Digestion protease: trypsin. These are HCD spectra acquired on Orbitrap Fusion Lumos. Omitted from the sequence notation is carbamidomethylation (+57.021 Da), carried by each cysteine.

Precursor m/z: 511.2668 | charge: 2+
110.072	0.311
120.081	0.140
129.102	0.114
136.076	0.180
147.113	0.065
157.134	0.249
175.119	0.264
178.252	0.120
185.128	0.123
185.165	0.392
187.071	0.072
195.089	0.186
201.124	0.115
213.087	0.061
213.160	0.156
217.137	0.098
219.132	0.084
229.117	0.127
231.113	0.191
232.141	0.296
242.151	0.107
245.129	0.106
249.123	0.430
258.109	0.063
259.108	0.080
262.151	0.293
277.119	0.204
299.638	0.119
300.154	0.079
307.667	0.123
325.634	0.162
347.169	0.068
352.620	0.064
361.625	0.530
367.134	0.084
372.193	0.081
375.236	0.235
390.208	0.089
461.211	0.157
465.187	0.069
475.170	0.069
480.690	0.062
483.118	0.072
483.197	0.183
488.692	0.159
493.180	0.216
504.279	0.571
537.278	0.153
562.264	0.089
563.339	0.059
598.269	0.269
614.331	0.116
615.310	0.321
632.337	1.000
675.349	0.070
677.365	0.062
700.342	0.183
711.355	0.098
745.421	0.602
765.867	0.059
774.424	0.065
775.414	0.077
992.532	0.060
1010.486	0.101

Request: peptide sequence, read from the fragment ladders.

The uncharged mass of the precursor at m/z 511.2668 (2+) is 1020.519 Da.

y-ion ladder, read starting at the C-terminus, from H2O plus a proton (19.018):
y1 175.119: +156.101 = R
y2 262.151: +87.032 = S
y3 375.236: +113.085 = L/I
y4 504.279: +129.043 = E
y5 632.337: +128.058 = Q
y6 745.421: +113.084 = L/I
From the end of the y ladder to the whole peptide (MH+): 276.11 = a gap (could be E + F, in either order)

The steps fix {276.11}LQELSR, where a mass stands for residues that they leave open. Leu and Ile weigh the same, so both are written L.

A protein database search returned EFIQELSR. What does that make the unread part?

Gap 276.11 -> EF (276.111)
Peptide mass: 1020.524 Da (calculated).

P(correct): 0.90
Annotated peaks:
175.119 → y1
262.151 → y2
375.236 → y3
504.279 → y4
632.337 → y5
745.421 → y6
277.119 → b2
614.331 → y5-H2O
615.310 → y5-NH3
307.667 → y5-H2O++
259.108 → b2-H2O
372.193 → b3-H2O
249.123 → a2
201.124 → internal LS
242.151 → internal IQ
258.109 → internal QE
120.081 → imm(F)